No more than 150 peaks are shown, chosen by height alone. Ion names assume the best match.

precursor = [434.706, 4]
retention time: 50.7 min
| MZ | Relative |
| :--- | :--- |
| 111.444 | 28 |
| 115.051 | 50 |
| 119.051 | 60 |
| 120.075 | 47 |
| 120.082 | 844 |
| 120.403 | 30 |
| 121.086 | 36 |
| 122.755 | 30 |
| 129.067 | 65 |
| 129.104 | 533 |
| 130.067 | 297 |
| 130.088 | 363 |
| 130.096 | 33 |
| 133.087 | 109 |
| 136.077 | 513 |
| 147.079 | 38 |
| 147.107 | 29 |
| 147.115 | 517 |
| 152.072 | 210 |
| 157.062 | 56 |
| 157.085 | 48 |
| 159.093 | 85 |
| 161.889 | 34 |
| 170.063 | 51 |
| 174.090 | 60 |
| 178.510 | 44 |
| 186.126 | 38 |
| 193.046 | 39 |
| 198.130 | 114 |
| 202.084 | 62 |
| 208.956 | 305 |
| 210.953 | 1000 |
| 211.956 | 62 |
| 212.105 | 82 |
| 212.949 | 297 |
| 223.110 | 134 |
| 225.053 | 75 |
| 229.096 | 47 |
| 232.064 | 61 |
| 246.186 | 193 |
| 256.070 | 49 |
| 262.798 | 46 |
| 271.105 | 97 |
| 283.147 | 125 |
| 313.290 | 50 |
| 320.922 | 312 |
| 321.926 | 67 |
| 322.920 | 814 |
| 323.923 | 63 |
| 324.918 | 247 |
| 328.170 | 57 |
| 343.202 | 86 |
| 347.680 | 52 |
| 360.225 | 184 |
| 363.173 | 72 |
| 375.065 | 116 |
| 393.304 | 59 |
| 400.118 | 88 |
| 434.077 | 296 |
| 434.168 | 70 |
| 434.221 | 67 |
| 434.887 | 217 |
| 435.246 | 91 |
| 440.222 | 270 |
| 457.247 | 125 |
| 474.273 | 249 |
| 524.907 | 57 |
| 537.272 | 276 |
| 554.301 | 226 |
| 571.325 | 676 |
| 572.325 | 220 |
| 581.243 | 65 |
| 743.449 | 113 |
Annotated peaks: y1 (147.115); y2 (246.186); y3 (360.225); y4 (474.273); y5 (571.325); b1 (157.062); y1-H2O (129.104); y1-NH3 (130.088); y3-NH3 (343.202); y4-NH3 (457.247); y5-NH3 (554.301); a1 (129.067); Imm-F (120.082); Imm-W (159.093); Imm-F iso1 (121.086); y5 iso1 (572.325)
Peptide call: [+42.0106]-NSSC[+57.0215]FVEWIPNNVK
Probability: 0.90
Next best: nothing close
Molecular formula: C77H114N20O24S
Monoisotopic mass: 1734.8036 Da
Intensity explained: 36%
Source protein: Tubulin beta-1 chain (TUBB1, Q9H4B7)
Location: 337-350
Order not fixed by the main ion series: S2-I9

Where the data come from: The analysed material came from Homo sapiens. Proteolysis was carried out with trypsin. Fragmentation type: HCD.